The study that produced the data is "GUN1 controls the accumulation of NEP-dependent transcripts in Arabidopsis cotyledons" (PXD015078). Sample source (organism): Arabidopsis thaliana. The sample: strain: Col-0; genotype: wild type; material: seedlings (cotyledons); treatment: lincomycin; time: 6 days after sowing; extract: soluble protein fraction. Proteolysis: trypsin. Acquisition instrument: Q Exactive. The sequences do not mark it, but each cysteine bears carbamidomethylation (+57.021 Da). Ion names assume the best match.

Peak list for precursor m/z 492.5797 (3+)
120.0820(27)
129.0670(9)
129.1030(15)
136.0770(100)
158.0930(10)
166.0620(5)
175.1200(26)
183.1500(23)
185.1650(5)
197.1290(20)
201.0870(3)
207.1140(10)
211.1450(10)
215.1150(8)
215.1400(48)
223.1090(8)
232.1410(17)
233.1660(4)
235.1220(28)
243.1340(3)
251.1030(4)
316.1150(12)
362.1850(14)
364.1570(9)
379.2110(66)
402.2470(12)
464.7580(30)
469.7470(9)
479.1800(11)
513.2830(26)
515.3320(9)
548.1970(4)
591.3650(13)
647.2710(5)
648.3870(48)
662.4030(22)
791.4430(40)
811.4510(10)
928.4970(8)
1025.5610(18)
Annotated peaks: 175.1200 [y1] | 232.1410 [y2] | 379.2110 [y3] | 591.3650 [y5] | 648.3870 [y6] | 811.4510 [y7] | 479.1800 [b4] | 158.0930 [y1-NH3] | 215.1150 [y2-NH3] | 362.1850 [y3-NH3] | 647.2710 [b6-H2O] | 207.1140 [a2] | 201.0870 [int AE] | 223.1090 [int SY-CO] | 251.1030 [int SY] | 316.1150 [int AED] | 120.0820 [imm. F] | 136.0770 [imm. Y]
Plausible peptides:
* YAEDVSYGVIFGR 0.99
Elemental formula: C68H98N16O21
Monoisotopic mass: 1474.7092 Da
Residues the ladder does not order: Y1-D4, V5-S6, V9-I10